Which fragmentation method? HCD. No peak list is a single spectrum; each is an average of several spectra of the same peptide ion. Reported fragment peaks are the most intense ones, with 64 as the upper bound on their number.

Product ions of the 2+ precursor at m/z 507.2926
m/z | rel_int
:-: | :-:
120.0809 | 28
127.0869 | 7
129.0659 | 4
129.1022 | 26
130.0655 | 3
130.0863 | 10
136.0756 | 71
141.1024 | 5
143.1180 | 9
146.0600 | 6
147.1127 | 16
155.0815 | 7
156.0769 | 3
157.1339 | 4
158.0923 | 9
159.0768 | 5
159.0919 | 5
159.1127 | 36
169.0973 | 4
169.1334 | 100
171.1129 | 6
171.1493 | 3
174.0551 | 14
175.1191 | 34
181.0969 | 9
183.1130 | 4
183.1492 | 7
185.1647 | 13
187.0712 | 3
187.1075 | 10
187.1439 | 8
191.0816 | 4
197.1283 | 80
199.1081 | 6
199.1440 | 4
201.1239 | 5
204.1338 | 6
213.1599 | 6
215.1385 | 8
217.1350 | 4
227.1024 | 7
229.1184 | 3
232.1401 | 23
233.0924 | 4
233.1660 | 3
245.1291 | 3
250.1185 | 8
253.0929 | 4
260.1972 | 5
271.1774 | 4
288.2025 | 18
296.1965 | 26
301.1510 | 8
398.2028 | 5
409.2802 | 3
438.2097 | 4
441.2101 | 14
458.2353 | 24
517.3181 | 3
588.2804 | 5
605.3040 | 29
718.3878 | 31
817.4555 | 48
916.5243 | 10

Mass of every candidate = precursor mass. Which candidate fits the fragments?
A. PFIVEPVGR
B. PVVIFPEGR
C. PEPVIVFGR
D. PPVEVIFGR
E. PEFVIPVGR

Option B, PVVIFPEGR.

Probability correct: 99%
Peak labels:
120.0809 → Imm-F
158.0923 → y1-NH3
159.0768 → internal EG-CO
169.1334 → a2
171.1493 → internal VV-CO
175.1191 → y1
185.1647 → internal VI-CO
187.0712 → internal EG
197.1283 → b2
199.1081 → internal PE-CO
199.1440 → internal VV
213.1599 → internal VI
217.1350 → internal FP-CO
227.1024 → internal PE
232.1401 → y2
245.1291 → internal FP
296.1965 → b3
409.2802 → b4
441.2101 → y4-NH3
458.2353 → y4
588.2804 → y5-NH3
605.3040 → y5
718.3878 → y6
817.4555 → y7
916.5243 → y8